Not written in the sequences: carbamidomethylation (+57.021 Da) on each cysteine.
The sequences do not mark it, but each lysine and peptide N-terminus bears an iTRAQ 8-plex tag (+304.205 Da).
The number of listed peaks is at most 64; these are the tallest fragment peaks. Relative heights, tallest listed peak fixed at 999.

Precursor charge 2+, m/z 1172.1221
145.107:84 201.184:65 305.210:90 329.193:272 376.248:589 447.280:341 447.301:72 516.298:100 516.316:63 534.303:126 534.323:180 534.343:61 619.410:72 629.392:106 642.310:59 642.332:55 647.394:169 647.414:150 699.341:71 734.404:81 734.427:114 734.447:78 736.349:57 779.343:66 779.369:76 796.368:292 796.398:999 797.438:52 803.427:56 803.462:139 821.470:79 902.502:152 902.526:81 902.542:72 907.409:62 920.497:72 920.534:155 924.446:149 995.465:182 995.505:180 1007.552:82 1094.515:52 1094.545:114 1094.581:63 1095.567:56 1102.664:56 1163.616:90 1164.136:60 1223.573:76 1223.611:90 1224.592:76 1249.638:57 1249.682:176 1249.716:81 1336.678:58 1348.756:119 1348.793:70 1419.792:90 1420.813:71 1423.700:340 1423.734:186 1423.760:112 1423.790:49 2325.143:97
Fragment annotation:
mz,ion
329.193,y(3) +GPR
642.310,y(6) +PSE
699.341,y(7) +G
796.398,y(8) +P
924.446,y(9) +Q
995.505,y(10) +A
1094.545,y(11) +V
1223.611,y(12) +E
1336.678,y(13) +L
1423.734,y(14) +S
376.248,b(1) +A
447.280,b(2) +A
534.323,b(3) +S
647.394,b(4) +I
734.427,b(5) +S
821.470,b(6) +S
920.534,b(7) +V
1007.552,b(8) +S
1249.682,b(10) +LE
1348.756,b(11) +V
1419.792,b(12) +A
779.369,y(8)-NH3
907.409,y(9)-NH3
516.316,b(3)-H2O
629.392,b(4)-H2O
803.462,b(6)-H2O
902.526,b(7)-H2O
619.410,a(4)
1163.616,precursor-NH3²⁺
305.210,whole tag
Possible peptides: {"AASISSVSLEVAQPGPSEGPR": "near certain"}
Modifications: only the fixed ones
Chemical formula: C93[13C]7H167N28[15N]O35
Precursor mass error: -3.8 ppm
Bonds covered: 16 of 20
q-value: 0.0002
Source protein: Heparan sulfate proteoglycan 2 (HSPG2, A0ABI8AJX6)
Protein positions: 1520-1540
Observed mass: 2342.230 Da
Order not fixed by the main ion series: P16-E18, G19-R21

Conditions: Source organism: Felis catus. Sample details: time: 7 days post-infection. Protein cleavage by trypsin. The instrument was TripleTOF 5600.